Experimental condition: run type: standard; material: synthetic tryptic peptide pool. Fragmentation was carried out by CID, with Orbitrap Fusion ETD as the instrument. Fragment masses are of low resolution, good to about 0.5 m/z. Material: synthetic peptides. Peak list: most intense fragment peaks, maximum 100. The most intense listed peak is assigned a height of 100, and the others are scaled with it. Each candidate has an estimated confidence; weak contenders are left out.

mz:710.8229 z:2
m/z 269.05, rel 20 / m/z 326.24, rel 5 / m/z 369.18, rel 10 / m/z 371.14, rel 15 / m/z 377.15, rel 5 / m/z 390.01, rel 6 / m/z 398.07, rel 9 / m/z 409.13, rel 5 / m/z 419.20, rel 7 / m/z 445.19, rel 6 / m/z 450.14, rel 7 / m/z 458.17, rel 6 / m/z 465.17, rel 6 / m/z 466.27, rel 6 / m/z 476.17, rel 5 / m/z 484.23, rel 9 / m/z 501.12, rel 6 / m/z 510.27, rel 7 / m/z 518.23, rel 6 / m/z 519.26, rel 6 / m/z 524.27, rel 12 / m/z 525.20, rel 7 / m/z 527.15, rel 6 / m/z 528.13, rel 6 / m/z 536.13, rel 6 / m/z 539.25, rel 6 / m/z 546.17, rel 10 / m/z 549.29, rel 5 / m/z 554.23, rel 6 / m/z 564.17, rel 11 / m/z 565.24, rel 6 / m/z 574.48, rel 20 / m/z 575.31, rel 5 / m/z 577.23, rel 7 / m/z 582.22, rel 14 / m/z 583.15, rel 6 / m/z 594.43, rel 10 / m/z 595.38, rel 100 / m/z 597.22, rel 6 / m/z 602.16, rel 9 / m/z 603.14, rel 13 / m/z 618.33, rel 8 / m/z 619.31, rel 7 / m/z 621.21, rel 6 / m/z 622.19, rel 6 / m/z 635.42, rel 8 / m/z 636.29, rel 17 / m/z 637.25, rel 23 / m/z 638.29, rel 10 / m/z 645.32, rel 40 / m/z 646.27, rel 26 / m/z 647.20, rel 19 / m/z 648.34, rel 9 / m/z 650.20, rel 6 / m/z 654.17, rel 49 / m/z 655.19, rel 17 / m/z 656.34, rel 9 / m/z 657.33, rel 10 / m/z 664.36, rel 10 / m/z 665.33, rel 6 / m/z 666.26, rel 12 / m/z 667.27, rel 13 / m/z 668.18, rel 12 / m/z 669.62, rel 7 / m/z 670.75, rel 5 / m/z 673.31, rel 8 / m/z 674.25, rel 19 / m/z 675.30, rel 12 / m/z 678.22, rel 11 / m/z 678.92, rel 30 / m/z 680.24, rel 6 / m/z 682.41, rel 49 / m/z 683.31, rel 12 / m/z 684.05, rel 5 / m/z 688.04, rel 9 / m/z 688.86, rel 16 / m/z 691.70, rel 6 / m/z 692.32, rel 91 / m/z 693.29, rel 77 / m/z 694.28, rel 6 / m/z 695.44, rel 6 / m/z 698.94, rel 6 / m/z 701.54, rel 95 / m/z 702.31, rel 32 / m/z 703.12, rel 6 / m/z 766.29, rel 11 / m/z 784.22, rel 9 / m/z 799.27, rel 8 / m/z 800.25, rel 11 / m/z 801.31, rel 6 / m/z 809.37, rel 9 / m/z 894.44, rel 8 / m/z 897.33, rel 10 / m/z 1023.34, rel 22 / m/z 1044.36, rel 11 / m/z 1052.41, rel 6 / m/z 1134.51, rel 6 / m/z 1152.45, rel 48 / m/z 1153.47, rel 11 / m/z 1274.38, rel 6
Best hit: MHEEQELFTEK 0.99
Mods: none; Elemental formula: C61H93N15O22S; Intensity explained: 25%; Bond coverage: 9 of 10; Observed mass: 1419.631 Da; Residues whose order the peaks leave open: T9-E10
Assigned peaks:
ion	m/z
b2+	269.05
y3+	377.15
b3+	398.07
y4+	524.27
b4+	527.15
y5+	637.25
y5+ isotope	638.29
y10++	645.32
parent-H2O++	701.54
y6+	766.29
b6+	784.22
y7+	894.44
b7+	897.33
y8+	1023.34
b8+	1044.36
y9-H2O+	1134.51
y9+	1152.45
y9+ isotope	1153.47
b10+	1274.38